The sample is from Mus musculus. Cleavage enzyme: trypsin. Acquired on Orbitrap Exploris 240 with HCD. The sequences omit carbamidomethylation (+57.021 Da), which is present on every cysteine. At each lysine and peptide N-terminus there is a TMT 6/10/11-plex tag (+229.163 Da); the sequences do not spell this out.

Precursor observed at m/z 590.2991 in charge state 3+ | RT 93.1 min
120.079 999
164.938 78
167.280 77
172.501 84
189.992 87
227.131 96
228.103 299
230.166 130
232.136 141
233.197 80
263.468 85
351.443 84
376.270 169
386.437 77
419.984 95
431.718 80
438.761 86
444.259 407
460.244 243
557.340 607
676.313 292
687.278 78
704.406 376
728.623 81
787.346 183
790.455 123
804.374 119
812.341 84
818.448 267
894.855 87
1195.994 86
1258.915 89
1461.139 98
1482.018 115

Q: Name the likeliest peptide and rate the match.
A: VDLFNFQTDVEGR
Probability correct: 99%
Close rivals: n/a

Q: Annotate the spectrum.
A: imm F at 120.08, tag ion at 230.17, y2 at 232.14, b2 at 444.26, y4 at 460.24, b3 at 557.34, y6 at 676.31, b4 at 704.41, y7-NH3 at 787.35, a5 at 790.46, y7 at 804.37, b5 at 818.45

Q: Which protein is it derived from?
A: F-box/LRR-repeat protein 2 (Fbxl2, Q8BH16), residues 55 to 67.

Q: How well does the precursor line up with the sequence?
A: Computed m/z 590.3071, giving -13.5 ppm error.

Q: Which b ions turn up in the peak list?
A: b2, b3, b4 and b5.

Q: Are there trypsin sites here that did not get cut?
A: Missed sites: 0.